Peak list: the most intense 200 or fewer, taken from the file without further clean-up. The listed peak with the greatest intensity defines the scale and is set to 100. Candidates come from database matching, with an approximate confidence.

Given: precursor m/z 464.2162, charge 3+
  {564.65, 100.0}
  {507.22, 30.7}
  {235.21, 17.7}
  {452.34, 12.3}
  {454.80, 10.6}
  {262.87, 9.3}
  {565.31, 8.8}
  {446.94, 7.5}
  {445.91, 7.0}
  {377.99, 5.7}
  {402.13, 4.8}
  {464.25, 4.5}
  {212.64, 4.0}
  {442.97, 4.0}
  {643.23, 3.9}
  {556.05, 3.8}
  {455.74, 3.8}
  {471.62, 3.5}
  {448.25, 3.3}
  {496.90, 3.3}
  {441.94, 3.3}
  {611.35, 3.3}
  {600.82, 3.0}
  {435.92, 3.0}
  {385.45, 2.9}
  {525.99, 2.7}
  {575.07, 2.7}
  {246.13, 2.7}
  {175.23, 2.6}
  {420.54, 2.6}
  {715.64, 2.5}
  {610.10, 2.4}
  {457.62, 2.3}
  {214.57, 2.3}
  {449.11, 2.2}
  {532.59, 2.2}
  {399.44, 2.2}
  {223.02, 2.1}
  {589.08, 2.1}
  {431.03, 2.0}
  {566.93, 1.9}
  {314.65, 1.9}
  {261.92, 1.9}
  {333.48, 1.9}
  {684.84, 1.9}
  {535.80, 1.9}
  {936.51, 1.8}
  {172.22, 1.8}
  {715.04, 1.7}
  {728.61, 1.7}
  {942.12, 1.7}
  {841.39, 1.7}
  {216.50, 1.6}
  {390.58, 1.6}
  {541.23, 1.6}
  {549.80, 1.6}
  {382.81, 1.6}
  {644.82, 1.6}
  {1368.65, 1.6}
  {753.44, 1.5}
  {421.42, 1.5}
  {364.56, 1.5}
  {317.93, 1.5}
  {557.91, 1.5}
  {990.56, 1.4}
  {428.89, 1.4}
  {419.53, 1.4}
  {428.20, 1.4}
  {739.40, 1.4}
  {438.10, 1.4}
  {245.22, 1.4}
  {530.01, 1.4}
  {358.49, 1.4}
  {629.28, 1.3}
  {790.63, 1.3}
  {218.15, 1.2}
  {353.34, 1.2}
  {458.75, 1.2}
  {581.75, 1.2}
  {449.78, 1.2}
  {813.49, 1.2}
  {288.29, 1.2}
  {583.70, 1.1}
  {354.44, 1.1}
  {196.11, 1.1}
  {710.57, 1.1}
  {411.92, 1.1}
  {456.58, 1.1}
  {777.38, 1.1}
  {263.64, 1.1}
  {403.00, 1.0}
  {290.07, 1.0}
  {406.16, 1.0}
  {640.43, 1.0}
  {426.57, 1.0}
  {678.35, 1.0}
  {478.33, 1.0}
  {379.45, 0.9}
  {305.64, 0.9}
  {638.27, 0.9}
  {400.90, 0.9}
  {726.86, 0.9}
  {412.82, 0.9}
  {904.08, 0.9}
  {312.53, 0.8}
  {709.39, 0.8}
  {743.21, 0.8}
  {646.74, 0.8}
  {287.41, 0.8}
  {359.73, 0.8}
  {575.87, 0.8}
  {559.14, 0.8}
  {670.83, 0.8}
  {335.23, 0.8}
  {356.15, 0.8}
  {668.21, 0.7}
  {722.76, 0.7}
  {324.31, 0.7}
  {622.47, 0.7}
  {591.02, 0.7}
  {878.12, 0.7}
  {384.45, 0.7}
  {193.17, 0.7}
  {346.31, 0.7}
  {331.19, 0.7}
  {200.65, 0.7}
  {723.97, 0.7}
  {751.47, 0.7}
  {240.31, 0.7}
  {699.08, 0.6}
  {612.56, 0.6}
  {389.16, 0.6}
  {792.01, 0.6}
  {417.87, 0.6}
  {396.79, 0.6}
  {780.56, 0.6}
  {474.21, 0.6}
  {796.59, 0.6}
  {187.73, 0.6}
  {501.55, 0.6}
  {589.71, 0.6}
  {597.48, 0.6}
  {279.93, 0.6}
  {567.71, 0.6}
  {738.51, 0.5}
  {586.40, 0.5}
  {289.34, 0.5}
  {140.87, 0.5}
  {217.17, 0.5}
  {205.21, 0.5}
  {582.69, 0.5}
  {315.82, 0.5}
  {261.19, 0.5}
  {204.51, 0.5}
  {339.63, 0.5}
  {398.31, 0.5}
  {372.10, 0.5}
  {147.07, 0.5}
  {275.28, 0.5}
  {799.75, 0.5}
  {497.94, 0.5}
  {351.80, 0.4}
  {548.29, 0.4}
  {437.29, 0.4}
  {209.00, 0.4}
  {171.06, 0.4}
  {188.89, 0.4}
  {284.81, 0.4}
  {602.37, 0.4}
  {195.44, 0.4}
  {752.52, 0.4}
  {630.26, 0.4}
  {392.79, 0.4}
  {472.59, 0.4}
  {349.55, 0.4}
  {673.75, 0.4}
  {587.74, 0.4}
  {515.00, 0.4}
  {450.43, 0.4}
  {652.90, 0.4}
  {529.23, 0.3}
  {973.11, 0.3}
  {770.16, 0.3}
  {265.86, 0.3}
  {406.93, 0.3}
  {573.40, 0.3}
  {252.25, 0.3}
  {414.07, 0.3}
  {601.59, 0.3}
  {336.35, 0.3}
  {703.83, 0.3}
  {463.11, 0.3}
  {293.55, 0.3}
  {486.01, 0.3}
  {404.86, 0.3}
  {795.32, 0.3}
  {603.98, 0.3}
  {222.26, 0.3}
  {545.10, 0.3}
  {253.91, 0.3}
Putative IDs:
1. DFDATLYM[+15.9949]DRK (99%)
Formula: C60H91N15O21S; Calculated mass: 1389.6235 Da; Matched intensity: 41%; Cleavages seen: 4 of 10; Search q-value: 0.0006
Fragment ions:
mz,ion
564.65,y9(2+)
507.22,y8(2+)
235.21,a2
262.87,b2
565.31,y4
377.99,b3
471.62,y7(2+)
431.03,b4-H2O

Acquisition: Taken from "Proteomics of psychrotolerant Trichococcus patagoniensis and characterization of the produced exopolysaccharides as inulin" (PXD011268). Sample: Trichococcus patagoniensis. Recorded for this sample: strain: DSM 18806T; material: cells; treatment: growth at 0 °C; extract: French press lysate, in-gel tryptic digest; fraction: gel slice c. The enzyme used for digestion was trypsin. These are CID spectra acquired on LTQ Orbitrap. Fragments were measured at unit resolution, so match them within 0.5 m/z.